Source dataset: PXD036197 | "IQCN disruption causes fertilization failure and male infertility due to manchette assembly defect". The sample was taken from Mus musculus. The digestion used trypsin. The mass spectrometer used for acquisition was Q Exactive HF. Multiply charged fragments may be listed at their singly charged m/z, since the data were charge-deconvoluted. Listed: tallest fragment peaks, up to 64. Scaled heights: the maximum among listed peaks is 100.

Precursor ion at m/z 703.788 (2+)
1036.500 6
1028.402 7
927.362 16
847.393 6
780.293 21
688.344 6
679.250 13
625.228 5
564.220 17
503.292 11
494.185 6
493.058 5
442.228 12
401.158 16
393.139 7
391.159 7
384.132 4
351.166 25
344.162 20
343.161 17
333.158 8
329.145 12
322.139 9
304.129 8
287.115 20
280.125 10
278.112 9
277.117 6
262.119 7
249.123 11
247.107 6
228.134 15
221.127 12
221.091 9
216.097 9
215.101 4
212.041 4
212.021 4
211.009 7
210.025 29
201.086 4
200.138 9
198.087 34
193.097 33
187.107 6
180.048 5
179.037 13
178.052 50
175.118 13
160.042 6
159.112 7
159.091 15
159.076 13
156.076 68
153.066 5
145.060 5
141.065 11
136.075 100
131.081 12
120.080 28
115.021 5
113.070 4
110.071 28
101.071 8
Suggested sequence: ASGYTFTDYNMH
P(correct): 99%
Chemical formula: C62H83N15O21S | Calculated mass: 1405.5609 Da | Intensity explained: 58% | Backbone bonds with an ion: 10 of 11 | Termini: one end was not made by the enzyme | Order not fixed by the main ion series: A1-S2
Assigned peaks: 136.075: Imm-Y, 156.076: y1, 198.087: b3-H2O, 193.097: GY-CO internal, 120.080: Imm-F, 110.071: Imm-H, 780.293: y6, 287.115: y2, 564.220: y4, 927.362: y7, 401.158: y3, 159.076: b2, 679.250: y5, 221.127: TF-CO internal, 131.081: a2, 249.123: TF internal, 141.065: b2-H2O, 322.139: GYT internal, 221.091: GY internal, 278.112: YN internal, 216.097: b3, 304.129: GYT-H2O internal, 1028.402: y8, 393.139: DYN internal, 494.185: TDYN internal, 145.060: SG internal, 384.132: y3-NH3